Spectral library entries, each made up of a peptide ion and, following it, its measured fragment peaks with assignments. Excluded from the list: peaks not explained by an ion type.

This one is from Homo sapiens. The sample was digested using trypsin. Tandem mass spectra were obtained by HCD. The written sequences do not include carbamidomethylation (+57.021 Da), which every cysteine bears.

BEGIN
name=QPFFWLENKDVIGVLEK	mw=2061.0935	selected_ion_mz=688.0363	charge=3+
101.071(73) a1
102.055(146) Imm-E
120.081(780) Imm-F
129.103(574) y1-H2O
130.086(104) y1-NH3
147.113(256) y1
209.092(74) b2-NH3
215.140(124) internal LE-CO
243.135(87) internal LE
258.144(87) y2-H2O
276.154(64) y2
389.238(98) y3
503.232(122) b4-NH3
545.330(298) y5
622.341(131) y11^2
644.310(67) b10-H2O^2
658.411(123) y6
678.884(291) y12^2
682.037(999) prec-H2O^3
771.927(268) y13^2
801.413(90) b6-H2O
845.460(142) y14^2
872.493(340) y8
918.994(112) y15^2
END
Reliability: 99%

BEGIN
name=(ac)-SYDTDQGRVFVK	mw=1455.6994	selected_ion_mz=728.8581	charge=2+
102.055(40) a1
120.081(120) Imm-F
129.102(215) y1-H2O
130.087(133) y1-NH3
136.076(67) Imm-Y
147.113(323) y1
246.181(163) y2
265.118(388) a2
275.103(206) b2-H2O
293.115(86) b2
390.129(88) b3-H2O
393.248(55) y3
408.139(94) b3
417.253(81) y7^2
492.319(22) y4
525.289(193) y9^2
532.735(46) b9^2
582.806(57) y10^2
624.214(23) b5
664.330(76) y11^2
705.443(82) y6
719.854(999) prec-H2O^2
816.470(38) y7-NH3
833.502(205) y7
948.525(110) y8
965.397(47) b8
1049.571(141) y9
1064.462(121) b9
1147.579(57) y10-NH3
1164.603(280) y10
1193.525(24) b10-H2O
1211.537(205) b10
1282.602(62) a11
1292.590(50) b11-H2O
1310.606(173) b11
END
Reliability: 99%

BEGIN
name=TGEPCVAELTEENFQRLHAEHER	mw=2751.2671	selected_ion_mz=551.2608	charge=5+
102.055(511) Imm-E
110.071(356) Imm-H
120.081(502) Imm-F
159.076(217) b2
173.092(321) internal AE-CO
175.119(251) y1
187.144(97) internal LT-CO
197.129(153) internal LT-H2O
201.087(372) internal AE
203.102(166) internal TE-CO
215.139(423) internal LT
230.096(152) internal PC-CO
231.097(230) internal TE
243.134(153) internal EL
258.091(386) internal PC
288.119(171) b3
357.158(178) internal PCV
441.220(266) y3
545.203(691) b5
565.604(164) y13^3
565.940(208) y13^3 M+1
570.267(80) y4
599.287(977) y14^3
636.982(392) y15^3
641.298(292) y5
644.268(398) b6
679.992(201) y16^3
703.674(84) y17^3
718.861(476) y11^2
783.380(564) y12^2
783.880(625) y12^2 M+1
844.353(215) b8
847.903(572) y13^2
898.426(999) y14^2
END
Reliability: 99%